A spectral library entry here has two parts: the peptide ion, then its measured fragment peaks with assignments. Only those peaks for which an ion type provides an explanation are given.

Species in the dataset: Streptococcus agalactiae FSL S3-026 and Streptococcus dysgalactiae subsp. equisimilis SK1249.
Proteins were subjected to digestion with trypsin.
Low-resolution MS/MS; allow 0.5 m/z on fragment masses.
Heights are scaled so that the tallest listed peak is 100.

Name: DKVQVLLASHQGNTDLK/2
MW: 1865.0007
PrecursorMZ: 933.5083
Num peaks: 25
647.34 23 y6+
683.46 16 b6+
758.42 16 y7-NH3+
775.40 17 y7+
796.41 42 b7+
804.11 100 b15++
811.81 22 y15++
860.69 73 b16++
867.48 58 b8+
868.56 21 b8+ isotope
876.29 51 y16++
912.43 44 y8+
913.53 18 y8+ isotope
999.53 58 y9+
1000.52 28 y9+ isotope
1070.53 51 y10+
1071.56 33 y10+ isotope
1091.62 20 b10+
1183.73 44 y11+
1184.64 21 y11+ isotope
1219.65 20 b11+
1296.70 31 y12+
1297.77 26 y12+ isotope
1606.82 35 b15+
1607.81 27 b15+ isotope
Estimated confidence: 99%

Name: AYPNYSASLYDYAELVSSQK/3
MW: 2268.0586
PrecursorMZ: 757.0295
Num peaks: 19
362.19 31 y3+
449.21 36 y4+
450.26 9 y4+ isotope
548.39 10 y5+
609.36 5 b5+
661.51 6 y6+
679.30 83 b6-NH3+
680.23 8 b6-NH3+ isotope
740.55 12 b13++
790.47 5 y7+
805.06 6 b14++
831.03 4 y15++
861.62 26 y8+ or b15++
911.19 77 b16++
945.59 7 b17-H2O++
954.70 57 b17++
967.51 5 b9+
1009.13 5 y18-H2O++
1018.25 100 y18++
Estimated confidence: 99%

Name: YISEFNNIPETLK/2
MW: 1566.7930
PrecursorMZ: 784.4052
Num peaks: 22
587.39 100 y5+
588.38 33 y5+ isotope
640.44 4 b5+
646.56 24 y11++
700.44 6 y6+
754.30 4 b6+
775.16 12 precursor-H2O++
814.43 6 y7+
851.44 6 b7-NH3+
868.49 4 b7+
928.49 10 y8+
929.54 7 y8+ isotope
963.41 6 b8-H2O+
964.45 25 b8-NH3+
965.45 14 b8-NH3+ isotope
981.47 41 b8+
982.48 19 b8+ isotope
1061.46 6 b9-NH3+
1075.59 10 y9+
1076.60 7 y9+ isotope
1291.65 15 y11+
1292.68 11 y11+ isotope
Estimated confidence: 99%

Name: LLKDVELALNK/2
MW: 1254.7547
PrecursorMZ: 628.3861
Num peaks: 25
261.05 5 y2+
374.16 6 y3+
445.25 10 y4+
470.29 10 b4+
515.43 100 y9++
558.33 12 y5+
559.41 5 y5+ isotope
569.38 11 b5+
571.98 15 y10++
619.61 20 precursor-H2O++
687.38 13 y6+
688.50 4 y6+ isotope
698.34 10 b6+
786.43 16 y7+
787.52 6 y7+ isotope
811.46 8 b7+
812.47 4 b7+ isotope
882.47 10 b8+
901.49 42 y8+
902.45 17 y8+ isotope
995.61 12 b9+
996.60 8 b9+ isotope
1029.55 17 y9+
1030.57 9 y9+ isotope
1109.70 4 b10+
Estimated confidence: 99%

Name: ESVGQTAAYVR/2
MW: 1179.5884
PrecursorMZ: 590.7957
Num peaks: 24
175.03 12 y1+
274.13 62 y2+
298.10 17 b3-H2O+
355.12 18 b4-H2O+
437.22 95 y3+
438.20 25 y3+ isotope
483.09 98 y9++
501.30 14 b5+
508.29 88 y4+
509.29 28 y4+ isotope
579.33 65 y5+
581.65 57 precursor-H2O++
655.31 28 b7-H2O+
680.37 100 y6+
681.39 48 y6+ isotope
726.34 55 b8-H2O+
744.33 12 b8+
808.50 17 y7+
865.46 50 y8+
866.46 23 y8+ isotope
889.37 48 b9-H2O+
907.43 12 b9+
988.53 34 b10-H2O+
1006.51 16 b10+
Estimated confidence: 90%